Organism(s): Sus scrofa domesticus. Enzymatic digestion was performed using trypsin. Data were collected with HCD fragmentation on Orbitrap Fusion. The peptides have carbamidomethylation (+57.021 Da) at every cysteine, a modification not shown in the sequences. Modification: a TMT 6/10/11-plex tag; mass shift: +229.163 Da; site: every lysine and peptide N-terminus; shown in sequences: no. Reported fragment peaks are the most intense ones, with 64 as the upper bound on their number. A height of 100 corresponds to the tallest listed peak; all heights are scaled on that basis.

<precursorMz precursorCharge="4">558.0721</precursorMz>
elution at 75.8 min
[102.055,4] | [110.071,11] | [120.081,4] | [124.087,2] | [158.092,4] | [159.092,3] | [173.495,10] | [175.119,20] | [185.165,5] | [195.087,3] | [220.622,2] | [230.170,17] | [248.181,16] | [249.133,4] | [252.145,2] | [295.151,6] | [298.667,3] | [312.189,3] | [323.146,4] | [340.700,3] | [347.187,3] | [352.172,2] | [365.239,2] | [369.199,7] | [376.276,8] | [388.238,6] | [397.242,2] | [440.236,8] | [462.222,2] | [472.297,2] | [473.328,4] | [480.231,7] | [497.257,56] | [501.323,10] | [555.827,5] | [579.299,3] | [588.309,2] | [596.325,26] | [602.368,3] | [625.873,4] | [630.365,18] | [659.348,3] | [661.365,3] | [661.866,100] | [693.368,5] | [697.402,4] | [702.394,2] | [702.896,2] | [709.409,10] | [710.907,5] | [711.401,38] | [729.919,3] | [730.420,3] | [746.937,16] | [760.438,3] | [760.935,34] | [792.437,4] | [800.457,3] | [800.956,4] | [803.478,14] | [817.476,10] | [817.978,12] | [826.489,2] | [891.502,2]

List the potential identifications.
1. GTLEPVQRPDVVLVGAGHR [confident]

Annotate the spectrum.
102.06 (imm(E)), 110.07 (imm(H)), 158.09 (y1-NH3), 175.12 (y1), 195.09 (internal GH), 220.62 (y4^2+), 230.17 (cleaved tag), 249.13 (y5^2+), 295.15 (y2-NH3), 298.67 (y6^2+), 323.15 (internal GAGH), 352.17 (y3-NH3), 369.20 (y3), 388.24 (b2), 440.24 (y4), 473.33 (a3), 480.23 (y5-NH3), 497.26 (y5), 501.32 (b3), 555.83 (b8^2+), 579.30 (y6-NH3), 596.33 (y6), 602.37 (a4), 630.37 (b4), 661.87 (b10^2+), 693.37 (internal PVQRPD), 702.39 (y13^2+), 702.90 (y13^2+ isotope), 709.41 (y7), 711.40 (b11^2+), 760.94 (b12^2+), 800.46 (y15^2+), 800.96 (y15^2+ isotope), 817.48 (b13^2+), 817.98 (b13^2+ isotope), 826.49 (b6)

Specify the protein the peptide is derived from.
Basement membrane-specific heparan sulfate proteoglycan core protein (A0A481BCW8), residues 628 to 646 (not unique: other genes encoding it, 14).

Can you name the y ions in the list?
y1, y3, y4, y5, y6, y7, y13 and y15.